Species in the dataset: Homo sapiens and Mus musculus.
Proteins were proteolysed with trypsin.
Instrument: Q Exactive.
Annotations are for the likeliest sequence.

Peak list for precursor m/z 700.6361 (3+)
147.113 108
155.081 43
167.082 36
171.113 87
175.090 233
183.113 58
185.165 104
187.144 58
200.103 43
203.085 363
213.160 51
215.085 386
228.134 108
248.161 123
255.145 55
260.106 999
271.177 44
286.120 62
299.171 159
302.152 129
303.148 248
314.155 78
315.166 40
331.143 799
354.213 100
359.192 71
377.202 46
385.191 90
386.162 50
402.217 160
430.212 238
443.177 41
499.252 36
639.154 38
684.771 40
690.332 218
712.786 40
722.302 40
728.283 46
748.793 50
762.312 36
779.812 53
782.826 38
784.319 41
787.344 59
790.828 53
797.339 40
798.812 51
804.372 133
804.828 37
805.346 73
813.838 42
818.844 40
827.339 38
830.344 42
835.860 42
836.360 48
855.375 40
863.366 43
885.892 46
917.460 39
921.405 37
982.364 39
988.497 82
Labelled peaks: 147.11 y1; 171.11 internal-AV; 175.09 internal-AM-CO; 185.17 internal-VI-CO; 203.09 internal-AM; 213.16 internal-VI; 228.13 internal-IN; 248.16 y2; 260.11 b3; 299.17 internal-AIN; 302.15 internal-MAV; 303.15 a4; 331.14 b4; 359.19 y3-H2O; 377.20 y3; 402.22 a5; 430.21 b5; 443.18 internal-PSEE; 690.33 y6; 787.34 y7-NH3; 804.37 y7; 827.34 y15-NH3^2; 917.46 y8; 988.50 y9
Candidate peptides:
#1 GAMAVIDGNVMAINPSEETK with an iron(III) ion in place of three protons (+52.911 Da); the site is not settled | probable